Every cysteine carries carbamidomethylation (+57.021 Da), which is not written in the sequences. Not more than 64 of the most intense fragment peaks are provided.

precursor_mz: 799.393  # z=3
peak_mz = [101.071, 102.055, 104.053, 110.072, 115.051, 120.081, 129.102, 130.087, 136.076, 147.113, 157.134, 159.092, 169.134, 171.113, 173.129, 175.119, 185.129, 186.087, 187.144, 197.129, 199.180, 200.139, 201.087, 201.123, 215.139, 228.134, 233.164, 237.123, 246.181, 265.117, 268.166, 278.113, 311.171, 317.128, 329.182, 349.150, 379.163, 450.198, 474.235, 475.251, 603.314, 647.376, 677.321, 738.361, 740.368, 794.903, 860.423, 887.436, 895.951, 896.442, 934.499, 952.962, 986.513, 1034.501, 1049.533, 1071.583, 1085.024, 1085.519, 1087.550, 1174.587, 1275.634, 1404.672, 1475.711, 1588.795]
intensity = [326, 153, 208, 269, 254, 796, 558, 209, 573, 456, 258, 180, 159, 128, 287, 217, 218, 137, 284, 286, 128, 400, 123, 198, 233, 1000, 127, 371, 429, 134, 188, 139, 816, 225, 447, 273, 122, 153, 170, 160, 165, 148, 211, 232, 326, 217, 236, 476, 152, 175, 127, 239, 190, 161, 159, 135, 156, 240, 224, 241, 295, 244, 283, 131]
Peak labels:
| m/z | ion |
|---|---|
| 228.13 | b2 |
| 311.17 | b3-H2O |
| 120.08 | imm. F |
| 136.08 | imm. Y |
| 129.10 | y1-H2O |
| 887.44 | y7 |
| 147.11 | y1 |
| 329.18 | b3 |
| 246.18 | y2 |
| 200.14 | a2 |
| 237.12 | int(TY-CO) |
| 101.07 | imm. Q |
| 740.37 | y6 |
| 1275.63 | y11 |
| 173.13 | int(TV-CO) |
| 197.13 | int(IT-H2O) |
| 187.14 | int(IT-CO) |
| 1475.71 | y13 |
| 349.15 | int(YNA) |
| 110.07 | imm. H |
| 157.13 | int(LA-CO) |
| 115.05 | b1 |
| 1404.67 | y12 |
| 1174.59 | y10 |
| 1085.52 | y19^2+i |
| 952.96 | y17^2 |
| 860.42 | y15^2 |
| 215.14 | int(IT) |
| 738.36 | y13^2 |
| 317.13 | int(NAM) |
| 1087.55 | y9 |
| 185.13 | int(LA) |
| 794.90 | y14^2 |
| 677.32 | b6 |
| 130.09 | y1-NH3 |
| 104.05 | imm. M |
| 201.12 | int(TV) |
| 986.51 | y8 |
| 474.24 | b4-H2O |
| 603.31 | y5 |
| 1034.50 | y18^2 |
| 475.25 | y4 |
| 1085.02 | y19^2 |
| 450.20 | int(TYNA) |
| 102.06 | imm. E |
| 278.11 | int(YN) |
| 186.09 | int(NA) |
| 265.12 | int(TY) |
| 1588.80 | y14 |
| 201.09 | int(AE) |
| 379.16 | int(TYN) |
Call: [Carbamyl]-AITYNAMLAETSTVFHQNDVK
Estimated probability: 0.99
Competing matches: none
Backbone bonds with an ion: 18 of 20
Source protein: Transmembrane protein 70, mitochondrial (TMEM70, Q9BUB7)
Precursor neutral mass: 2395.157 Da
Stretches of unproven order: N5-A6, N18-D19

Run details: The sample is from Homo sapiens. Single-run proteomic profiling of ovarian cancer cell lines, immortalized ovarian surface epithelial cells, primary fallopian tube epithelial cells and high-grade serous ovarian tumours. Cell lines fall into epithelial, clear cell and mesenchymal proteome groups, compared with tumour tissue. Conditions of this sample: material: cell line; strain: SNU119. Digestion protease: trypsin. Ions fragmented via HCD.